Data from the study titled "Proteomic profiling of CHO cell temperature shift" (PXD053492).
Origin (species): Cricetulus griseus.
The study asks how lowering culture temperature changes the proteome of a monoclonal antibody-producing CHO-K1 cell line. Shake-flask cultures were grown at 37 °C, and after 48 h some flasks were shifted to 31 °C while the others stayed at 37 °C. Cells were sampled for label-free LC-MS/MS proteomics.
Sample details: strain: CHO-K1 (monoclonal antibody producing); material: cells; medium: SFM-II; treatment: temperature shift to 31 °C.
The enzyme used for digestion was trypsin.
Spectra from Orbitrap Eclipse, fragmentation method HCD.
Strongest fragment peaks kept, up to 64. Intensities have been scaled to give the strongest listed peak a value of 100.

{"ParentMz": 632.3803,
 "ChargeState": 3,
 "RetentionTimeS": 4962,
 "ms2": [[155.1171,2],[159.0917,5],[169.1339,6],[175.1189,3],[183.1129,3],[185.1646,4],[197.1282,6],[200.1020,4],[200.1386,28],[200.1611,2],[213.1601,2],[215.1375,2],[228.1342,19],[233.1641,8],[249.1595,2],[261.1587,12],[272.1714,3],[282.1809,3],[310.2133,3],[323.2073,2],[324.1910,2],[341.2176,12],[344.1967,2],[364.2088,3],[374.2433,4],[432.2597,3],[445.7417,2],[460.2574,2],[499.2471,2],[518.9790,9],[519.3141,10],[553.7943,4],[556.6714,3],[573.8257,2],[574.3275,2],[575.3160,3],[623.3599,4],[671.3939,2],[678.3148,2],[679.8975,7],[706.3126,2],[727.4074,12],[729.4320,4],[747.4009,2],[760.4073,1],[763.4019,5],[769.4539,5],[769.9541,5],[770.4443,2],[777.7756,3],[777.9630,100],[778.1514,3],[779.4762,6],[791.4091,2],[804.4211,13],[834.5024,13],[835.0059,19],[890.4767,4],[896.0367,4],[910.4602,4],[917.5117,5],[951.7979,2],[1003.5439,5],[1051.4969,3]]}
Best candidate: NLLPVLVQHVSGPLRPR, 99%
Chemical formula: C86H147N27O21; Monoisotopic mass: 1894.1265 Da; Error: -3.9 ppm; Intensity explained: 66%; Precursor neutral mass: 1894.119 Da
Labelled peaks: 175.1189 y1, 272.1714 y2, 573.8257 y10^2, 623.3599 y11^2, 679.8975 y12^2, 729.4320 y13^2, 777.9630 y14^2, 518.9790 y14^3, 834.5024 y15^2, 556.6714 y15^3, 228.1342 b2, 341.2176 b3, 432.2597 y8-H2O^2, 671.3939 y12-NH3^2, 769.4539 y14-NH3^2, 323.2073 b3-H2O, 324.1910 b3-NH3, 200.1386 a2, 169.1339 int(PV-CO), 185.1646 int(VL-CO), 197.1282 int(PV), 213.1601 int(VL), 310.2133 int(LPV), 519.3141 y14^3 isotope, 574.3275 y10^2 isotope, 769.9541 y14-NH3^2 isotope, 835.0059 y15^2 isotope